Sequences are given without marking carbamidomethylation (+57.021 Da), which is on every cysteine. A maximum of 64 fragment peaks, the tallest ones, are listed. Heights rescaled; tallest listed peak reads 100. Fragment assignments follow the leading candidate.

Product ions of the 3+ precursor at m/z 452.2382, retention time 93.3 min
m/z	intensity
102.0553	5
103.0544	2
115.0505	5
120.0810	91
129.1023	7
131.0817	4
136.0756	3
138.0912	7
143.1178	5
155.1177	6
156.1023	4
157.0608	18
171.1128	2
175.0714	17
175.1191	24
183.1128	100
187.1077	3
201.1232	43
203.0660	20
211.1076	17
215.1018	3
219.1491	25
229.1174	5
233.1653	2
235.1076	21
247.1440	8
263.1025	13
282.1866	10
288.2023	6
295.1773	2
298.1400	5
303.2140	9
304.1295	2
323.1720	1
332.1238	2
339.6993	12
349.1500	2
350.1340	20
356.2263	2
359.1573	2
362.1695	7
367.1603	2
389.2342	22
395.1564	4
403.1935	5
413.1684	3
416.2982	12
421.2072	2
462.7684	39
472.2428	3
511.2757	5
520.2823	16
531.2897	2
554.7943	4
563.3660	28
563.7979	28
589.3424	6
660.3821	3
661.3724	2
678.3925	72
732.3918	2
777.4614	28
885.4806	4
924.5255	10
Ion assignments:
y1 +R	175.1191
y2 +K	303.2140
y3 +I	416.2982
y4 +F	563.3660
y4++	282.1866
y5 +D	678.3925
y5++	339.6993
y6 +V	777.4614
y6++	389.2342
y7 +F	924.5255
y7++	462.7684
y8++ +D	520.2823
y9++ +S	563.7979
b2 +EV	229.1174
y5-H2O	660.3821
y5-NH3	661.3724
y8-H2O++	511.2757
y9-H2O++	554.7943
b2-H2O	211.1076
b3-H2O	298.1400
b4-H2O	413.1684
a1	102.0553
a2	201.1232
internal SD-CO	175.0714
internal VS	187.1077
internal SD	203.0660
internal VD	215.1018
internal FV-CO	219.1491
internal DF-CO	235.1076
internal FV	247.1440
internal DF	263.1025
internal SDF-H2O	332.1238
internal SDF	350.1340
internal DFV	362.1695
F immonium	120.0810
ID: EVSDFVDFIKR
Estimated confidence: firm
Modified residues: none
Monoisotopic mass: 1353.6929 Da
Precursor mass error: -0.1 ppm
Matched intensity: 75%
Bond coverage: 9 of 10
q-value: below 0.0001
Source protein: Protein disulfide-isomerase (NEMVEDRAFT_v1g218982, A7SXD7)
Protein positions: 457-467

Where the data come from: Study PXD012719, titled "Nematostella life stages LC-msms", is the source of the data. This sample is of Nematostella vectensis origin. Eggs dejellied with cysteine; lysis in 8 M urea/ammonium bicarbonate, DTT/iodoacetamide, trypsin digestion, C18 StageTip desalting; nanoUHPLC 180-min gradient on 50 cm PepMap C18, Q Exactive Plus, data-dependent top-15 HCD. Protease used: trypsin. Precursor fragmentation: HCD.